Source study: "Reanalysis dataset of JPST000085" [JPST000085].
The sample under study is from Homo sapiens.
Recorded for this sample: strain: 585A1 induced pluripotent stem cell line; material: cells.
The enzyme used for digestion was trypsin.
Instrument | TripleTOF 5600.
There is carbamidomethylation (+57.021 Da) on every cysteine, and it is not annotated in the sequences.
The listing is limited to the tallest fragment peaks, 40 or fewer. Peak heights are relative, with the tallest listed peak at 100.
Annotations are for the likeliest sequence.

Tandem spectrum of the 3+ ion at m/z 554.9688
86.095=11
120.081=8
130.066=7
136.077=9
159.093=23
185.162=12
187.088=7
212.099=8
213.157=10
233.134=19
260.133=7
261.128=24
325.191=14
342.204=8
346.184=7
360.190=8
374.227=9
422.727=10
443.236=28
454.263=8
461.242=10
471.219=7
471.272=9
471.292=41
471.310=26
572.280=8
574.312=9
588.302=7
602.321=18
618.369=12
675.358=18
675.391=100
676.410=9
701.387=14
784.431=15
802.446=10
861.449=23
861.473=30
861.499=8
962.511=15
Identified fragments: 471.292 [y4] | 618.369 [y5 +F] | 675.391 [y6 +G] | 861.473 [y7 +W] | 962.511 [y8 +T] | 213.157 [b2 +IV] | 342.204 [b3 +E] | 602.321 [b5 +PY] | 701.387 [b6 +V] | 802.446 [b7 +T] | 454.263 [y4-NH3] | 422.727 [y7-NH3^2] | 784.431 [b7-H2O] | 185.162 [a2] | 325.191 [internal-PNL] | 461.242 [internal-PYVT] | 86.095 [L/I immonium] | 120.081 [F immonium] | 136.077 [Y immonium] | 159.093 [W immonium]
Possible identities:
1) IVEPYVTWGFPNLK - high
PTMs: none; Elemental formula: C82H119N17O20; Theoretical neutral mass: 1661.8817 Da; Matched intensity: 60%; Bonds covered: 8 of 13; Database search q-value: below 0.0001; Source protein: Ribosomal protein uL30-like (RPL7L1, Q6DKI1); Protein positions: 142-155; Protein's organism: Homo sapiens; Precursor neutral mass: 1661.885 Da; Residues whose order the peaks leave open: I1-V2, P4-Y5, P11-K14